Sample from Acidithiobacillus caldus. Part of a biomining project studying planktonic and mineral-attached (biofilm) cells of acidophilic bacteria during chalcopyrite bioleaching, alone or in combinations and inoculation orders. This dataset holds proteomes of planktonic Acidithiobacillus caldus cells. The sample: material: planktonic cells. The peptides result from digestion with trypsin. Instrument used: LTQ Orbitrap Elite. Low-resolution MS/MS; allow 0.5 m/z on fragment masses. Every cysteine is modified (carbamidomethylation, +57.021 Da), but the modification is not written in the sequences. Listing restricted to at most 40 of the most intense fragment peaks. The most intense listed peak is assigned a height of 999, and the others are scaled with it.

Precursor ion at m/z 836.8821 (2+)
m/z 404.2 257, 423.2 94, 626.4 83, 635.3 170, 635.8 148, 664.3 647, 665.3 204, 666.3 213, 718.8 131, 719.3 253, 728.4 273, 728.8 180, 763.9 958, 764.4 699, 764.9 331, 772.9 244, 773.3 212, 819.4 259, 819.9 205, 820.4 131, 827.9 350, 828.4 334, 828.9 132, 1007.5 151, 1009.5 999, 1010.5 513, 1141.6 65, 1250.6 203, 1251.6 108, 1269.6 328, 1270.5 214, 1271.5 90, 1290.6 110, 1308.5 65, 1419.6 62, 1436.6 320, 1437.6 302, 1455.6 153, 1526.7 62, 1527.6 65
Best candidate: HVGESRPMDMEWAK (near certain)
Molecular formula: C71H109N21O22S2
Precursor mass error: -0.1 ppm
Explained intensity: 65%
Bond coverage: 7 of 13
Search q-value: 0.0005
Neutral mass: 1671.750 Da
Assignments: 404.2 (y3), 423.2 (b4), 635.3 (b11++), 664.3 (y5), 665.3 (y5 M+1), 666.3 (b6), 718.8 (y12++), 728.4 (b12++), 763.9 (b13++), 827.9 (parent-H2O++), 1007.5 (y8), 1009.5 (b9), 1010.5 (b9 M+1), 1250.6 (y10), 1269.6 (b11), 1270.5 (b11 M+1), 1419.6 (y12-NH3), 1436.6 (y12), 1437.6 (y12 M+1), 1455.6 (b12), 1526.7 (b13), 1527.6 (b13 M+1)